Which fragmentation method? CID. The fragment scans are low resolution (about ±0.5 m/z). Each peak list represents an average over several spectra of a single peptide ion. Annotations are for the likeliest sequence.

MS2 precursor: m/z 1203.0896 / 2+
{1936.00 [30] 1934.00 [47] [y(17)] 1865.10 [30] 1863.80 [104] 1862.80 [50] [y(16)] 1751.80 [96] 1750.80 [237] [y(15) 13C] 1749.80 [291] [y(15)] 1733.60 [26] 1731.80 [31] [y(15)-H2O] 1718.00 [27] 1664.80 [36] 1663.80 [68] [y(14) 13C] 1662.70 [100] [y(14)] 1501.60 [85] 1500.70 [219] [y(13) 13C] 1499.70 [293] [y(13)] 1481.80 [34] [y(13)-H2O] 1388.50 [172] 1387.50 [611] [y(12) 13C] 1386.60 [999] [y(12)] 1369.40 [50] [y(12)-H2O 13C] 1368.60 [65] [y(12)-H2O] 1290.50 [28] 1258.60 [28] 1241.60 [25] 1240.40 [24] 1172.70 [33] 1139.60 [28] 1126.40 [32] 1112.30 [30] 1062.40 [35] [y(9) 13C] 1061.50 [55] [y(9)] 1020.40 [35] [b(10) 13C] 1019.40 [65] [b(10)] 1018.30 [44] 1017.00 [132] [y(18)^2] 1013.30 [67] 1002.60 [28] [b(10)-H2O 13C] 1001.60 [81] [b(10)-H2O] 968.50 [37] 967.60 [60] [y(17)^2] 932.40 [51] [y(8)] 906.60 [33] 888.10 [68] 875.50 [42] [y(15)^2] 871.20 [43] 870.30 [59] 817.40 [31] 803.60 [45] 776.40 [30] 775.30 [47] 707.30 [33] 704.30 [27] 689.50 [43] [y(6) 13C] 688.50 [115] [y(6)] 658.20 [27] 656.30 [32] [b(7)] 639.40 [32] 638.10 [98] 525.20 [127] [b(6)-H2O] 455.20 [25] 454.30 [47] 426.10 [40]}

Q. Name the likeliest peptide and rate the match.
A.
  EGADVAISYLPVEEEDAQDVKK, 99%

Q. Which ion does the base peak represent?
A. m/z 1386.60 = y(12); the last 12 residues (PVEEEDAQDVKK), charge 1+.

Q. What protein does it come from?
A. Uncharacterized oxidoreductase YghA (yghA, P0AG84), residues 72 to 93.

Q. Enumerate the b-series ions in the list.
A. b7 and b10.